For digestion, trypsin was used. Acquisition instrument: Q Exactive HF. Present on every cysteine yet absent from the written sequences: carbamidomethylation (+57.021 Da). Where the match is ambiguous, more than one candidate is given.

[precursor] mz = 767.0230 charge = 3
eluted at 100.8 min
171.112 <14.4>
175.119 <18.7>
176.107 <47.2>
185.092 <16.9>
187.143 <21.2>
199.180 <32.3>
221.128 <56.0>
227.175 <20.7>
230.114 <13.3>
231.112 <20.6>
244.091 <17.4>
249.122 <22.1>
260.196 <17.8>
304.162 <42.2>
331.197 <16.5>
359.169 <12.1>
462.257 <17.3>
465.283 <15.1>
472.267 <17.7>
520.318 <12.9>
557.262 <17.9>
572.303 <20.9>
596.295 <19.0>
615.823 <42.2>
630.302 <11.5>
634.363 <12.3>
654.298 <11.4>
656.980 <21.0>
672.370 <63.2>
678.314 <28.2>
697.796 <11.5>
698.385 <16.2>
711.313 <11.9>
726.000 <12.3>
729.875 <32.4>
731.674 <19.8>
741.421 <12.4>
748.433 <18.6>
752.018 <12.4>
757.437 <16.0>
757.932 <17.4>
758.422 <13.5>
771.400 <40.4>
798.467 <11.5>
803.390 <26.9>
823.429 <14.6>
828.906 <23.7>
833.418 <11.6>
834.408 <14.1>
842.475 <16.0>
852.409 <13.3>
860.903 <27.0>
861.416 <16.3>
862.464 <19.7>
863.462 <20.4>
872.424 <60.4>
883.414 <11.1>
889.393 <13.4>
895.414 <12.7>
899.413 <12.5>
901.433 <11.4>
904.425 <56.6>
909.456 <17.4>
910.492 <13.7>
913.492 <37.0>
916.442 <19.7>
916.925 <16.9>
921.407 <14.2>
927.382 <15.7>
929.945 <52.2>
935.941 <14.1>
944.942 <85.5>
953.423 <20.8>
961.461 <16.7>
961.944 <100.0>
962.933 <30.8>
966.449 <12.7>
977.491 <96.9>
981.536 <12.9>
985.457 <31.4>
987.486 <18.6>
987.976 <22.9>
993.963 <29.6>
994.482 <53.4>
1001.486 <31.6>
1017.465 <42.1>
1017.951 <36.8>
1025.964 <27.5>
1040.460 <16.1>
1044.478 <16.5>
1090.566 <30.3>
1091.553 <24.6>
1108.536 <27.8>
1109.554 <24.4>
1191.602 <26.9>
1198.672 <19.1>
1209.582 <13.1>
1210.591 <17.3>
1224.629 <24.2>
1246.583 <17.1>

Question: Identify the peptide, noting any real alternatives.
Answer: FTQDSDM(ox)DLSAEIQRLEER, 99%

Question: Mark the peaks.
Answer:
175.119: y1
304.162: y2
472.267: y7++
572.303: y9++
615.823: y10++
672.370: y11++
729.875: y12++
803.390: y13++
860.903: y14++
904.425: y15++
961.944: y16++
1025.964: y17++
249.122: b2
771.400: y13-CH4SO++
828.906: y14-CH4SO++
852.409: y14-NH3++
872.424: y15-CH4SO++
895.414: y15-H2O++
953.423: y16-NH3++
993.963: y17-CH4SO++
1017.465: y17-NH3++
231.112: b2-H2O
359.169: b3-H2O
221.128: a2
Looks chimeric with: IITHPNFNGNTLDNDIM(ox)LIK (3+, m/z 767.06): b2 227.175, y2 260.196, b4 465.283, y4 520.318, y7 862.464, y8 977.491